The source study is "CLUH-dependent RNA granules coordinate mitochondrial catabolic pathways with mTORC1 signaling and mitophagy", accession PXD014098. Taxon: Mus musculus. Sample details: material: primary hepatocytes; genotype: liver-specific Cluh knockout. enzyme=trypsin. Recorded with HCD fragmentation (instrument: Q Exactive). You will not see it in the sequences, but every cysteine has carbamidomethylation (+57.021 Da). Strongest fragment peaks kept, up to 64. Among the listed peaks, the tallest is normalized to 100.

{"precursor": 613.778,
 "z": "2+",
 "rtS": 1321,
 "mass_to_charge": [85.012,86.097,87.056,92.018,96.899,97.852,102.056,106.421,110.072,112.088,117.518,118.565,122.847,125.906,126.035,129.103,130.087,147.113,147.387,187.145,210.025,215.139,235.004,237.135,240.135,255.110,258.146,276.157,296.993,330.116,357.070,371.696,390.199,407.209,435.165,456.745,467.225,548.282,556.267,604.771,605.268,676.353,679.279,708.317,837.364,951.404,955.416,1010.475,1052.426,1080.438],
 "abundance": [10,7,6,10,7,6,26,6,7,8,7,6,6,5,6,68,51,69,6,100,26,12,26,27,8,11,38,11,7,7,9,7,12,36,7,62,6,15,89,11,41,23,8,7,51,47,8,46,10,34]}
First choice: DRLYCENEK, 99%
PTMs: only the fixed ones
Intensity explained: 55%
Bond coverage: 7 of 8
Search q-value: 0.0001
Source protein: Isoleucine--tRNA ligase, mitochondrial (Iars2, Q8BIJ6)
Protein positions: 804-812
Explained peaks:
86.097: immonium L/I
87.056: immonium N
102.056: immonium E
112.088: immonium R-NH3
129.103: y1-H2O
130.087: y1-NH3
147.113: y1
255.110: b2-NH3
258.146: y2-H2O
276.157: y2
390.199: y3
548.282: b4
556.267: y8^2
604.771: precursor-H2O^2
605.268: precursor-NH3^2
679.279: y5
708.317: b5
837.364: b6
951.404: b7
955.416: y7
1080.438: b8